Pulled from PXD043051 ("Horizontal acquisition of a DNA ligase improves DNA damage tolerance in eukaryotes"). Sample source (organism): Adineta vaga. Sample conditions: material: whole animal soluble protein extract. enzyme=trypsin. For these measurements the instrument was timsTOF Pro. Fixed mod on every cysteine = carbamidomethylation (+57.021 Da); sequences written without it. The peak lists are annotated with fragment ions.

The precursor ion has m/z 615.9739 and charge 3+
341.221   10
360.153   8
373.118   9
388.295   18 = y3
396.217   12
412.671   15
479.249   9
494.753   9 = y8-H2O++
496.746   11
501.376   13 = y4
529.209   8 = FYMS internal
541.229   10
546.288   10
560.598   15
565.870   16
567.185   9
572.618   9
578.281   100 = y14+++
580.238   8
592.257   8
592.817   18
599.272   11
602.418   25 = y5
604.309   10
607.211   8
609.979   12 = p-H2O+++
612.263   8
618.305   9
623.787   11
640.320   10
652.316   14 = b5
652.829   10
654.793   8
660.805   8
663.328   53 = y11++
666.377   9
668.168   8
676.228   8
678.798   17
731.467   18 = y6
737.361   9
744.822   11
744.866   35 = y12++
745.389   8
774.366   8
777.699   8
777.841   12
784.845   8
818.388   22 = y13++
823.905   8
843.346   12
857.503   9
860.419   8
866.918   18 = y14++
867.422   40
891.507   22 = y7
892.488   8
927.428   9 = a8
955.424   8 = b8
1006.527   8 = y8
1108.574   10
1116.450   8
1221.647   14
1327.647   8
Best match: IPFYMSTDCETLLKK
Match probability: 0.99
Lower-ranked matches: none
Monoisotopic mass: 1844.9052 Da; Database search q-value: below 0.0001; Measured neutral mass: 1844.900 Da